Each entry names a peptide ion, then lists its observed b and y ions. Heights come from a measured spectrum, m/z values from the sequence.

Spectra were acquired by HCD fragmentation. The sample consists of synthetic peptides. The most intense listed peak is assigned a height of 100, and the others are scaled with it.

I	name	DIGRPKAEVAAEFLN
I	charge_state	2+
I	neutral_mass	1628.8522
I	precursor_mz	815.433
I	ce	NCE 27
peak_mz  Abundance (%)  label
133.0608  24.3  y1+
229.1183  25.4  b2+
246.1448  18.8  y2+
393.2133  8.4  y3+
442.2408  26.7  b4+
519.2905  6.8  b10++
554.8091  14.7  b11++
619.3304  65.0  b12++
667.3886  6.4  b6+
692.8646  100.0  b13++
738.4257  8.0  b7+
749.4066  80.1  b14++
757.9199  21.5  y14++
867.4683  15.4  b8+
966.5367  18.8  b9+
1037.5739  21.1  b10+
1108.6110  18.0  b11+
1237.6536  22.7  b12+
1384.7219  6.2  b13+

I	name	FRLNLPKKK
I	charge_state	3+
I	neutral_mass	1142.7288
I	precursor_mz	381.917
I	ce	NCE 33
peak_mz  Abundance (%)  label
147.1128  8.9  y1+
152.5920  0.2  b2++
209.1341  0.6  b3++
250.6814  7.3  y4++
266.1555  6.8  b4++
275.2078  22.3  y2+
304.1768  13.0  b2+
307.2234  0.5  y5++
322.6976  0.7  b5++
364.2449  0.3  y6++
371.2239  0.3  b6++
403.3027  9.5  y3+
417.2609  10.3  b3+
420.7869  0.2  y7++
499.3189  1.6  b8++
500.3555  29.7  y4+
531.3038  100.0  b4+
613.4396  1.0  y5+
644.3879  12.3  b5+
727.4825  0.4  y6+
741.4406  0.5  b6+
869.5356  4.2  b7+

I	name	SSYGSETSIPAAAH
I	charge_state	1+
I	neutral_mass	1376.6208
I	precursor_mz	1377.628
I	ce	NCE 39
peak_mz  Abundance (%)  label
156.0768  100.0  y1+
175.0713  1.4  b2+
227.1139  41.6  y2+
298.1510  27.0  y3+
338.1347  2.8  b3+
369.1881  12.2  y4+
395.1561  7.3  b4+
466.2408  53.8  y5+
482.1881  1.9  b5+
579.3250  2.5  y6+
611.2308  2.4  b6+
712.2784  1.7  b7+

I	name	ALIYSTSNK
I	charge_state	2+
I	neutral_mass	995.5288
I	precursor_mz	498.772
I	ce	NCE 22
peak_mz  Abundance (%)  label
147.1128  3.0  y1+
185.1284  58.6  b2+
261.1557  2.4  y2+
298.2125  31.1  b3+
348.1878  4.2  y3+
350.1690  1.0  y6++
406.7111  43.7  y7++
449.2354  7.1  y4+
461.2758  4.9  b4+
463.2531  4.0  y8++
536.2675  37.0  y5+
548.3079  1.2  b5+
699.3308  100.0  y6+
812.4149  76.1  y7+
925.4989  1.0  y8+

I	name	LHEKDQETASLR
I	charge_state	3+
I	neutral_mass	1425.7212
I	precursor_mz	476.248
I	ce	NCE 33
peak_mz  Abundance (%)  label
175.1190  56.3  y1+
251.1503  68.0  b2+
288.2030  13.1  y2+
375.2350  68.8  y3+
380.1928  17.2  b3+
446.2722  93.7  y4+
524.2751  16.9  y9++
547.3198  100.0  y5+
588.7964  42.1  y10++
657.3259  50.8  y11++
676.3624  48.1  y6+
804.4210  16.7  y7+
919.4479  25.0  y8+

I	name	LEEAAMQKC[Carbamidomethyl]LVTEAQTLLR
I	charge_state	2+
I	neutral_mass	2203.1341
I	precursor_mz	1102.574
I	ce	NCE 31
peak_mz  Abundance (%)  label
175.1190  30.4  y1+
243.1339  26.9  b2+
288.2030  13.1  y2+
372.1765  27.4  b3+
401.2871  9.8  y3+
443.2137  27.1  b4+
502.3347  11.2  y4+
514.2507  49.1  b5+
630.3933  14.7  y5+
645.2913  30.5  b6+
701.4304  34.1  y6+
716.4030  9.9  y12++
773.3498  17.1  b7+
780.4323  4.2  y13++
830.4730  21.9  y7+
845.9526  15.3  y14++
881.4711  19.7  y15++
901.4448  8.9  b8+
916.9897  19.4  y16++
931.5208  89.6  y8+
981.5110  25.4  y17++
1030.5891  59.0  y9+
1046.0322  4.7  y18++
1061.4755  19.7  b9+
1143.6732  36.2  y10+
1174.5594  12.8  b10+
1273.6279  15.9  b11+
1303.7039  100.0  y11+
1431.7988  45.9  y12+
1559.8574  24.3  y13+
1690.8978  9.2  y14+

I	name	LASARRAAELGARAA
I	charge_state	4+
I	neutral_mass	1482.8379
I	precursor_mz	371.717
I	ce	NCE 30
peak_mz  Abundance (%)  label
161.0921  1.3  y2+
185.1284  2.2  b2+
223.1295  0.7  y5++
279.6715  0.6  y6++
317.1932  3.5  y3+
328.2036  0.6  b6++
388.2303  5.5  y4+
399.2407  1.4  b8++
404.9022  1.7  y12+++
433.9128  30.3  y13+++
441.9250  1.0  b13+++
445.2518  22.2  y5+
457.5919  100.0  y14+++
463.7620  21.6  b9++
493.2805  0.7  y10++
520.3040  0.8  b10++
548.8147  0.9  b11++
558.3358  4.2  y6+
687.3784  1.3  y7+
758.4155  0.6  y8+
829.4526  0.6  y9+